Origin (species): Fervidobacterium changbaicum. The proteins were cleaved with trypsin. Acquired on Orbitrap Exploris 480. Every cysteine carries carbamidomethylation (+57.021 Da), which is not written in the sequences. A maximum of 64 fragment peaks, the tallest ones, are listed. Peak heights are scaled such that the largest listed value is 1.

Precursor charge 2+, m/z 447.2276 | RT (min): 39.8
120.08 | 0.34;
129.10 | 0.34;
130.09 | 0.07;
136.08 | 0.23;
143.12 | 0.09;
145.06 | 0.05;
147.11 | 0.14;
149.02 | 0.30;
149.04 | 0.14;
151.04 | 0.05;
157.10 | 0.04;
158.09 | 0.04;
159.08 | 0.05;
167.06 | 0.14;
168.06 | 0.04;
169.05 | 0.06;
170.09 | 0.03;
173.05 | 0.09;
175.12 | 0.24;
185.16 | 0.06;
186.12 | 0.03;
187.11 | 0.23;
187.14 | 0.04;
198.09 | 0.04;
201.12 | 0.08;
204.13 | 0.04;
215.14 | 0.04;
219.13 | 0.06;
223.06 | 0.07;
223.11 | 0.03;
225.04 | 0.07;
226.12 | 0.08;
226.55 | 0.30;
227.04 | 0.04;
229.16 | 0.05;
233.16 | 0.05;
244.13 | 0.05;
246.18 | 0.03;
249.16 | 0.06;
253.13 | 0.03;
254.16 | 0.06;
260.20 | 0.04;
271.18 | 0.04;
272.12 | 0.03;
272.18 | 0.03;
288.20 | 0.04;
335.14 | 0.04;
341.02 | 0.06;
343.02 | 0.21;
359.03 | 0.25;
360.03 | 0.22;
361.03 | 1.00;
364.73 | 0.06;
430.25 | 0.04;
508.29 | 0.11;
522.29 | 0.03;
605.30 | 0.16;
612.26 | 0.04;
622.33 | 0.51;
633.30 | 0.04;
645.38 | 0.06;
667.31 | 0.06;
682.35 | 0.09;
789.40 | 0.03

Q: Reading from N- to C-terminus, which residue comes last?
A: Arginine, i.e. R.

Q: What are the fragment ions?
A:
175.12 → y1
288.20 → y2
508.29 → y4
622.33 → y5
173.05 → b2
272.12 → b3
158.09 → y1-NH3
271.18 → y2-NH3
605.30 → y5-NH3
145.06 → a2
244.13 → a3
335.14 → int NGY
136.08 → immonium Y

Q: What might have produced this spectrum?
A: DGVNGYLR
Certainty: 0.98
Alternatives: none found

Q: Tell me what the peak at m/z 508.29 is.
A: Ion: y4. m/z: 508.29. Corresponds to the last 4 residues (GYLR), charge 1+.

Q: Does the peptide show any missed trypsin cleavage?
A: Zero.

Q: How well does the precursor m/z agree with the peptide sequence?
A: Expected m/z 447.2274; deviation +0.4 ppm.